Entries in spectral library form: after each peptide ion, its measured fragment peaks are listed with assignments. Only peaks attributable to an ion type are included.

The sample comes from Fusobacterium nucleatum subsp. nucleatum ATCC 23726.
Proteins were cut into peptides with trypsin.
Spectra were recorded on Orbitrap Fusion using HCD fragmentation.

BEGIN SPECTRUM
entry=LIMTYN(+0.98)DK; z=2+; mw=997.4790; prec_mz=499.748
104.053;12 (imm M)
129.103;67 (y1-H2O)
130.087;32 (y1-NH3)
136.076;24 (imm Y)
147.113;50 (y1)
199.181;100 (a2)
205.101;8 (internal MT-CO)
215.085;6 (internal MT-H2O)
227.176;21 (b2)
233.096;13 (internal MT)
237.124;11 (internal TY-CO)
244.130;8 (y2-H2O)
262.140;78 (y2)
265.119;5 (internal TY)
359.157;8 (y3-H2O)
377.168;60 (y3)
378.149;5 (y6-NH3++)
394.125;13 (internal YN(+0.98)D)
522.220;7 (y4-H2O)
540.231;29 (y4)
641.279;17 (y5)
754.307;6 (y6-H2O)
772.319;29 (y6)
END SPECTRUM
Posterior probability: 99%